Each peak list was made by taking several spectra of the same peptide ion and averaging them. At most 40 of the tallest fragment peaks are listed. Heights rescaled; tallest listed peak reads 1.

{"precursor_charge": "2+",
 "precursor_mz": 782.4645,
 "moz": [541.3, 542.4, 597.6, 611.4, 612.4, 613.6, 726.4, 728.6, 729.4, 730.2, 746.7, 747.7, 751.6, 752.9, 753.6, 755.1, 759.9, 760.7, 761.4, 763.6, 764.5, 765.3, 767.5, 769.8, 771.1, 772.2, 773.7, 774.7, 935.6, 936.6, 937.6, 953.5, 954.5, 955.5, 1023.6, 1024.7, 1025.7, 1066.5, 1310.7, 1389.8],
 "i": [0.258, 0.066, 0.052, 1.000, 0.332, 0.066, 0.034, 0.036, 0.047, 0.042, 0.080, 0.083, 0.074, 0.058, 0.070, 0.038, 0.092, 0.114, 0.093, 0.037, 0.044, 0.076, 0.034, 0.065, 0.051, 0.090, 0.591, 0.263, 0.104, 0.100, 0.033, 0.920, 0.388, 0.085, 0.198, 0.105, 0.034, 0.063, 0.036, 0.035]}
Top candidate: RPTADALLDLPLLR
Confidence in the match: very high, 99%
Could also be: nothing close
Calculated mass: 1562.9144 Da
Intensity explained: 68%
Order not fixed by the main ion series: R1-P2, T3-D5, A6-L8, P11-R14
Interpreted peaks: 541.3 b_5, 542.4 b_5 iso1, 611.4 y_5, 612.4 y_5 iso1, 726.4 y_6, 773.7 p-H2O++, 935.6 y_8-NH3, 953.5 b_9, 954.5 b_9 iso1, 1023.6 y_9, 1024.7 y_9 iso1, 1066.5 b_10, 1310.7 y_12

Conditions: Sampled organism(s): Rattus norvegicus. Method used for fragmentation: CID. Expect fragment mass errors of up to 0.5 m/z.